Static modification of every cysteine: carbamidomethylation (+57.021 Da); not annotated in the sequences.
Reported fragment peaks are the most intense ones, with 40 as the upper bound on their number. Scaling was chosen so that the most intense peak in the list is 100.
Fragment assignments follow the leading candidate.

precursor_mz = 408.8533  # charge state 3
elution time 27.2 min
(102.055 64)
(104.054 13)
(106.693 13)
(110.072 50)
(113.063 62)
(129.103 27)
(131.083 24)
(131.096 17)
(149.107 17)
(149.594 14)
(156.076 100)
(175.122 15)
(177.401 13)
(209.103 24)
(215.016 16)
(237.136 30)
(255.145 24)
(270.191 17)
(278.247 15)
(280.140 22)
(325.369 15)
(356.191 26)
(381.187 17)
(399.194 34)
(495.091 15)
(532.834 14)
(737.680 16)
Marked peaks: 156.076 y1; 255.145 y2; 356.191 y3; 209.103 b2; 280.140 b3; 381.187 b4; 237.136 y2-H2O; 102.055 E immonium; 104.054 M immonium; 110.072 H immonium
Putative peptide: AHATNNEMTVH
Confidence: very strong
Monoisotopic mass: 1223.5353 Da; Precursor mass error: +2.2 ppm; Matched intensity: 52%; Bond coverage: 6 of 10; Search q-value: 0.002; Protein match: Lipoxygenase (LOC112292633, A9U1H4); Location: 568-578; Organism: Physcomitrium patens; Measured neutral mass: 1223.538 Da; Peptide ends: one end was not made by the enzyme; Order not fixed by the main ion series: A1-H2, N5-M8

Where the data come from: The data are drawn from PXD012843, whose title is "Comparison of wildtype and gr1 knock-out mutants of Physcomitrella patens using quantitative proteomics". Taxonomy: Physcomitrium patens. Experimental condition: material: protonema; treatment: low light; mixed genotypes: wild type background (plastid roGFP2 sensor line) and gr1 knockout. Protein cleavage by trypsin. Measured on Q Exactive (HCD).